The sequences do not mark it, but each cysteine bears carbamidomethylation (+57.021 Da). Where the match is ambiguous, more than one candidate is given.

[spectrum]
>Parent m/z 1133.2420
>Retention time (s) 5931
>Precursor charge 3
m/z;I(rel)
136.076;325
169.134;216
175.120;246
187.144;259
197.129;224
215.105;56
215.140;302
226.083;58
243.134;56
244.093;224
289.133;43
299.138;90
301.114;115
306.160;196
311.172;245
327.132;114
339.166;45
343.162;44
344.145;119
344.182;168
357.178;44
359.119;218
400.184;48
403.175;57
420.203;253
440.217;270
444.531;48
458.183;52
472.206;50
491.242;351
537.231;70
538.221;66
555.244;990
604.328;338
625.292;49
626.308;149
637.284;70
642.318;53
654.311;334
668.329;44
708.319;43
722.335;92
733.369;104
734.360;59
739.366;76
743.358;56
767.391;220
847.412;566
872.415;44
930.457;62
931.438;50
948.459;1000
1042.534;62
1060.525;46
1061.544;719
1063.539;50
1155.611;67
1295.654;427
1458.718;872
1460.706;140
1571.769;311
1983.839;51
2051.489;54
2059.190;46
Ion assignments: 175.120 = y1+; 306.160 = y2+; 420.203 = y3+; 491.242 = y4+; 604.328 = y5+; 733.369 = y6+; 847.412 = y7+; 948.459 = y8+; 1061.544 = y9+; 1295.654 = y11+; 1458.718 = y12+; 215.140 = b2+; 344.182 = b3+; 1060.525 = b10+; 289.133 = y2-NH3+; 403.175 = y3-NH3+; 930.457 = y8-H2O+; 931.438 = y8-NH3+; 197.129 = b2-H2O+; 668.329 = b6-H2O+; 739.366 = b7-H2O+; 1155.611 = b11-H2O+; 187.144 = a2+; 215.105 = int DV; 226.083 = int NE-H2O; 243.134 = int IE; 244.093 = int NE; 299.138 = int YY-CO; 301.114 = int NDA; 311.172 = int PVN; 327.132 = int YY; 339.166 = int ELN-H2O; 343.162 = int LND; 344.145 = int EDV; 357.178 = int ELN; 359.119 = int NED; 400.184 = int NDAV; 440.217 = int IYY; 472.206 = int ELND; 555.244 = int PVNED; 654.311 = int PVNEDV; 136.076 = imm. Y
First choice: TIELNDAVFGLPVNEDVIYYAITNELANMR
Certainty: almost certain, 99%
Alternative assignments: none
Modified residues: none
Monoisotopic mass: 3396.6912 Da
Error: +3.8 ppm
Intensity explained: 83%
Backbone bonds with an ion: 14 of 29
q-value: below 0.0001
Protein match: Large ribosomal subunit protein uL4 (rplD, A0AA87NSG3)
Location: 15-44
Order taken from the database: T1-I2, L4-G10, L11-I18, Y20-A21

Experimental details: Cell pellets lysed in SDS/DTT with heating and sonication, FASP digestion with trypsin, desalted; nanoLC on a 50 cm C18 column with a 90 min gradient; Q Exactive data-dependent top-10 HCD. Sample details: material: cell pellet. Digestion protease: trypsin. Tandem mass spectra were obtained on Q Exactive.